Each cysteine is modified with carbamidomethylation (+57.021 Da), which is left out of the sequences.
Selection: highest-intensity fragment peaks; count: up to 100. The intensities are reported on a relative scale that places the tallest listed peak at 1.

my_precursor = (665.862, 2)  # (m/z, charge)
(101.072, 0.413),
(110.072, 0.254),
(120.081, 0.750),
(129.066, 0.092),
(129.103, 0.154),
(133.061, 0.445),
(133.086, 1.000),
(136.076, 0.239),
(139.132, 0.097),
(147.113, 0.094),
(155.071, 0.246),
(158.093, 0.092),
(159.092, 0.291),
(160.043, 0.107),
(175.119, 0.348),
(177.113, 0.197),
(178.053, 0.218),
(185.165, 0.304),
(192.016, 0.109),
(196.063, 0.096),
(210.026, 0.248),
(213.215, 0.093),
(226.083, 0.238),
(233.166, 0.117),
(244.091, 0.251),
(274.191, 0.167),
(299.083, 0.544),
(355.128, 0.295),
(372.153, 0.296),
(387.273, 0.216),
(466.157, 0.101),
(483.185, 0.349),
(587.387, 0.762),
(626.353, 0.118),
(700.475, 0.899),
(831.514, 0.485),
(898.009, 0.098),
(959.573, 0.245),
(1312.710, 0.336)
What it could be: {"QDQQMLSLLVR": 0.99}
Theoretical neutral mass: 1329.7075 Da
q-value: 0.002
Marked peaks: a1 at 101.072, y1-NH3 at 158.093, y1 at 175.119, b2-H2O at 226.083, b2 at 244.091, y2 at 274.191, b3-NH3 at 355.128, b3 at 372.153, y3 at 387.273, b4-NH3 at 483.185, y5 at 587.387, y6 at 700.475, y7 at 831.514, y8 at 959.573

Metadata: Digested with trypsin. Analysis was carried out on Orbitrap Fusion. Processing: isotope clusters collapsed and converted to charge 1; other peaks left as measured.